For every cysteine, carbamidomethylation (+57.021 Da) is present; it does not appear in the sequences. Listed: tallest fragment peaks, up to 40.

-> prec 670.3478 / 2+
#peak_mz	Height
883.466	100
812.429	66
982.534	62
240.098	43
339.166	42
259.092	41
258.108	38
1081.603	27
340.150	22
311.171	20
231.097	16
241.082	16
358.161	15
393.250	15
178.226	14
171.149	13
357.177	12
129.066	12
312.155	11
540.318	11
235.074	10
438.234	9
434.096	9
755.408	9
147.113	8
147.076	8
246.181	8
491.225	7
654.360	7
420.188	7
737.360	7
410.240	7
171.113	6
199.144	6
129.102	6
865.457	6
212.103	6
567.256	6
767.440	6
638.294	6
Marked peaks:
- y1, 147.11
- y2, 246.18
- y3, 393.25
- y4, 540.32
- y5, 654.36
- y6, 755.41
- y7, 812.43
- y8, 883.47
- y9, 982.53
- y10, 1081.60
- b2, 258.11
- b3, 357.18
- y1-H2O, 129.10
- y8-H2O, 865.46
- b2-H2O, 240.10
- b2-NH3, 241.08
- b3-H2O, 339.17
- b3-NH3, 340.15
- b4-H2O, 438.23
- internal-AG, 129.07
- internal-VA, 171.11
- internal-VV-CO, 171.15
- internal-VV, 199.14
- internal-GTNF, 420.19
First choice: EQVVAGTNFFVK isolated at M+1
Estimated confidence: strong, 85%
Modifications: none; Calculated mass: 1337.6980 Da; Intensity explained: 75%; Bond coverage: 10 of 11; Precursor neutral mass: 1338.681 Da (M+1 peak)

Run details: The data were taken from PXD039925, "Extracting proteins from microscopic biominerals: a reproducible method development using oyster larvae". Source organism: Magallana hongkongensis. Conditions of this sample: material: larval shell; time: larva. Digestion protease: trypsin. The mass spectrometer used was Orbitrap Fusion Lumos, with HCD as the fragmentation method.